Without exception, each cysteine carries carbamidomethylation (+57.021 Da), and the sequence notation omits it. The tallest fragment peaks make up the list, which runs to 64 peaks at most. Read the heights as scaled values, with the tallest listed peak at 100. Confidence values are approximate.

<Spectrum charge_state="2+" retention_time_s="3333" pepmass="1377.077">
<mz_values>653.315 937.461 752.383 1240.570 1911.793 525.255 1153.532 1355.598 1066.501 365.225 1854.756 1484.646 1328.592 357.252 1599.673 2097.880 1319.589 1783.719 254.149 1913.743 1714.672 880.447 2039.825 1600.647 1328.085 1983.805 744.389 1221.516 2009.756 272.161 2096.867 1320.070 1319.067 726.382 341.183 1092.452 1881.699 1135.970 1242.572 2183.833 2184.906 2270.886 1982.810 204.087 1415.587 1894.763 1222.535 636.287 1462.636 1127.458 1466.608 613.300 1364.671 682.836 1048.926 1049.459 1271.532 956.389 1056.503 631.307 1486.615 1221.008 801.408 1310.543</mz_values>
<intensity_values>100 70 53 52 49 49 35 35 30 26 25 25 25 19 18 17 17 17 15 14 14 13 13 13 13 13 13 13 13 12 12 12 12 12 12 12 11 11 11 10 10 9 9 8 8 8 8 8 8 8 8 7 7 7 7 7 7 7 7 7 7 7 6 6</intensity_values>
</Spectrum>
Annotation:
y3 +R(+6)PS: 365.23
y4 +C: 525.26
y5 +Q: 653.32
y6 +V: 752.38
y7 +Q: 880.45
y8 +G: 937.46
y9 +E: 1066.50
y10 +S: 1153.53
y11 +S: 1240.57
y12 +D: 1355.60
y13 +E: 1484.65
y14 +D: 1599.67
y16 +S(ph)D: 1881.70
y18 +GA: 2009.76
b3 +ITG: 272.16
b9: 744.39
b10 +G: 801.41
y5-NH3: 636.29
y16-H3PO4: 1783.72
y17-H3PO4: 1854.76
y18-H3PO4: 1911.79
y18-H3PO4^2+: 956.39
y19-H3PO4: 1982.81
y20-H3PO4: 2039.83
y21-H3PO4: 2096.87
y21-H3PO4^2+: 1048.93
y22-H3PO4^2+: 1092.45
y23-H3PO4^2+: 1135.97
y25-H3PO4^2+: 1221.01
y26-H3PO4^2+: 1271.53
b3-H2O: 254.15
b9-H2O: 726.38
b13-H3PO4: 1056.50
b16-H3PO4: 1415.59
precursor-H3PO4^2+: 1328.09
y25-H3PO4^2+ iso1: 1221.52
precursor-H3PO4^2+ iso1: 1328.59
y19-H3PO4 iso1: 1983.81
y21-H3PO4 iso1: 2097.88
Possible peptides:
#1 ITGLSSGGAGAS(ph)DDEDSSEGQVQCR(+6)PS 99%
Formula: C97[13C]6H168N33O51PS; Explained intensity: 78%; Backbone bonds with an ion: 16 of 26; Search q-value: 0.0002; From protein: WD and tetratricopeptide repeats protein 1 (WDTC1, Q8N5D0); Protein's organism: Homo sapiens; Neutral mass: 2752.139 Da

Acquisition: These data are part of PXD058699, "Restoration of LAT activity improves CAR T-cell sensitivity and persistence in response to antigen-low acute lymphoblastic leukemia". The material is from Homo sapiens. Experimental condition: strain: Jurkat (CD22BBz CAR clone) co-incubated with NALM6; material: cells; time: 15 min co-incubation; extract: phosphopeptides (TiO2 and Fe-NTA enrichment); fraction: high pH fraction 11. Enzyme used for proteolysis: trypsin. Instrument: Q Exactive HF-X; fragmentation: HCD.